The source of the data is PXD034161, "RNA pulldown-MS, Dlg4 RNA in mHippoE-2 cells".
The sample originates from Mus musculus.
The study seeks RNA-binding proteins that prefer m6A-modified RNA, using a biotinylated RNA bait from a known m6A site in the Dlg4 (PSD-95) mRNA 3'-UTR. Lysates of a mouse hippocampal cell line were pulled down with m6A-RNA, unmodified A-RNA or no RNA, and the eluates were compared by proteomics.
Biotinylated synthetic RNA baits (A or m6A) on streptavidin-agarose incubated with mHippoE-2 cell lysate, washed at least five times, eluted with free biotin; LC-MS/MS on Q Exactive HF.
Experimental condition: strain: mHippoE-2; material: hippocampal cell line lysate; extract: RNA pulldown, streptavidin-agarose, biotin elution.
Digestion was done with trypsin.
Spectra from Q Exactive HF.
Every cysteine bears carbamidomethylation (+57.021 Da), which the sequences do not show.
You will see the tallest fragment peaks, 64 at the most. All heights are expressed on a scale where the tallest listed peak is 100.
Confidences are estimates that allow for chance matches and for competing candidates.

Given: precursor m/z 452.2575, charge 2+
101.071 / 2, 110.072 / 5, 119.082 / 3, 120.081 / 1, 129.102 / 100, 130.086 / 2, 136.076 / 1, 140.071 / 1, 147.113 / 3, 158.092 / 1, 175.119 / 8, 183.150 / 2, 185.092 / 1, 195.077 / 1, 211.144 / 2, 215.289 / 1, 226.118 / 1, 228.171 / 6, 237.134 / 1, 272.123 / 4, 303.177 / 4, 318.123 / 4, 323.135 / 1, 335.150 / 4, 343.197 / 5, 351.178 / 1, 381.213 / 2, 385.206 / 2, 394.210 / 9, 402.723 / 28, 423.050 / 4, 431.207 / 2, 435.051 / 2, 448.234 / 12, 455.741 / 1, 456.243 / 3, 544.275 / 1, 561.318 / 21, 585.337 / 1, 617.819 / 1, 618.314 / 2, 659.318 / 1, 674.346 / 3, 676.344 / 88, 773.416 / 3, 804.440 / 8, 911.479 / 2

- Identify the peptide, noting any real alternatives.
    VKDILCR 99%

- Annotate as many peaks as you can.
  158.09	y1-NH3
175.12	y1
211.14	b2-NH3
228.17	b2
318.12	y2-NH3
335.15	y2
343.20	b3
394.21	y6-NH3^2
402.72	y6^2
431.21	y3-NH3
448.23	y3
561.32	y4
659.32	y5-NH3
676.34	y5
804.44	y6

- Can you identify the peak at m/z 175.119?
  m/z 175.119 corresponds to y1, i.e. the last residue (R), charge 1+.

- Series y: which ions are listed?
  y1, y2, y3, y4, y5 and y6.

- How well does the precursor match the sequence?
  Using the theoretical m/z of 452.2577, one obtains an error of -0.4 ppm.